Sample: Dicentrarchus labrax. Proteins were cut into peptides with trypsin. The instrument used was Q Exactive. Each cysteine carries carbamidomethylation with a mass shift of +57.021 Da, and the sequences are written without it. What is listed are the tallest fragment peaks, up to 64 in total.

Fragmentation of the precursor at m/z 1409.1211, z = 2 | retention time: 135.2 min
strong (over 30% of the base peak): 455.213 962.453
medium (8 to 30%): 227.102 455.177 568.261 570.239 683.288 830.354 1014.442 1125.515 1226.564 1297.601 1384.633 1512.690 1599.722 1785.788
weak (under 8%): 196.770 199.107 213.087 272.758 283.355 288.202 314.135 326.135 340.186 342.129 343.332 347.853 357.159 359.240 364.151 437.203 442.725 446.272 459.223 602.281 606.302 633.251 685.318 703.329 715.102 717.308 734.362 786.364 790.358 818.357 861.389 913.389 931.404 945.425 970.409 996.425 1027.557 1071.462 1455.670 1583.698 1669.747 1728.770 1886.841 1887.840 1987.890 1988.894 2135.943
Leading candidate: (+42.01)-ADPELDFTTGESGASATYPMQCSALR (prob. 99%)
Chemical formula: C118H181N31O45S2; Monoisotopic mass: 2816.2269 Da; Precursor mass error: +0.3 ppm; Explained intensity: 87%; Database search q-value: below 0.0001; Neutral mass: 2816.228 Da; Residues the ladder does not order: A1-P3, P19-M20, L25-R26
Labelled peaks:
* 199.107 = internal-PE-CO
* 213.087 = internal-DP
* 227.102 = internal-PE
* 288.202 = y2
* 326.135 = b3
* 340.186 = internal-PEL
* 342.129 = internal-DPE
* 357.159 = internal-PMQ
* 359.240 = y3
* 364.151 = internal-DFT
* 446.272 = y4
* 455.177 = b4
* 455.213 = internal-DPEL
* 568.261 = b5
* 602.281 = internal-PELDF
* 606.302 = y5
* 683.288 = b6
* 703.329 = internal-PELDFT
* 734.362 = y6
* 830.354 = b7
* 913.389 = b8-H2O
* 931.404 = b8
* 945.425 = y8-NH3
* 962.453 = y8
* 1014.442 = b9-H2O
* 1071.462 = b10-H2O
* 1125.515 = y9
* 1226.564 = y10
* 1297.601 = y11
* 1384.633 = y12
* 1455.670 = y13
* 1512.690 = y14
* 1599.722 = y15
* 1728.770 = y16
* 1785.788 = y17
* 1886.841 = y18
* 1887.840 = y18 isotope
* 1987.890 = y19
* 1988.894 = y19 isotope